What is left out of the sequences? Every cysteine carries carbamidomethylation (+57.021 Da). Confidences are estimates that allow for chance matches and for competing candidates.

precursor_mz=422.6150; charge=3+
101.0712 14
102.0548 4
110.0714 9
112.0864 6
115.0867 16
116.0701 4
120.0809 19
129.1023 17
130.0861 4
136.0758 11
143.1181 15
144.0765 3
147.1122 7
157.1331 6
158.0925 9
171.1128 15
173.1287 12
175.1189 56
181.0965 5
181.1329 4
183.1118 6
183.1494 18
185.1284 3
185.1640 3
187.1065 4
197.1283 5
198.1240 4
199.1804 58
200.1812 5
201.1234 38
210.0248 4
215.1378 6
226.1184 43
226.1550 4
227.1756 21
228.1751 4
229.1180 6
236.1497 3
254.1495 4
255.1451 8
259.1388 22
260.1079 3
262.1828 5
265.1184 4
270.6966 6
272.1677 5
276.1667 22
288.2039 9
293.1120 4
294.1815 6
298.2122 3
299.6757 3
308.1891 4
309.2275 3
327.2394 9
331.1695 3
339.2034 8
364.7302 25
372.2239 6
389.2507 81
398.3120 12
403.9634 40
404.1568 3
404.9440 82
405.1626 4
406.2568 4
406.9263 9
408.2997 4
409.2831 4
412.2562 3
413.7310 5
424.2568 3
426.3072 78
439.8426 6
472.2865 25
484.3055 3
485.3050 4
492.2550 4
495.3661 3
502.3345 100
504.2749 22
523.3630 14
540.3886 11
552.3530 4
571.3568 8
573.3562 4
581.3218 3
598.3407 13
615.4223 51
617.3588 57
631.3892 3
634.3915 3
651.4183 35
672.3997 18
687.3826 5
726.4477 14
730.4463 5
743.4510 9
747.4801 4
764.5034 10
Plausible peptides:
* KVVVPQIIITR - confident, 99%
Formula: C59H108N16O14; Mass error: +0.1 ppm; Explained intensity: 42%; Cleavages seen: 8 of 10; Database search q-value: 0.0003; Source protein: Spermatogenesis-associated protein 33 (SPATA33, Q96N06); Organism: Homo sapiens; Precursor neutral mass: 1264.823 Da
Fragment ions: y1 175.1189; y2 276.1667; y3 389.2507; y4 502.3345; y5 615.4223; b3 327.2394; b4 426.3072; b5 523.3630; b5^2 262.1828; b6 651.4183; b7 764.5034; y1-NH3 158.0925; y2-NH3 259.1388; y3-NH3 372.2239; y4-NH3 485.3050; y6-NH3 726.4477; y7-NH3^2 412.2562; b3-H2O 309.2275; b4-H2O 408.2997; b4-NH3 409.2831; b6-NH3 634.3915; b7-NH3 747.4801; a4 398.3120; a5 495.3661; internal-VVV 298.2122; internal-PQI 339.2034; internal-VVPQ 424.2568; imm. Q 101.0712; imm. R-NH3 112.0864

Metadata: Sample species: Homo sapiens. Sample details: material: sperm; extract: acid-extracted protamines, gel bands of protamine 1 and 2. The digestion used trypsin. Instrument: Orbitrap Fusion Lumos.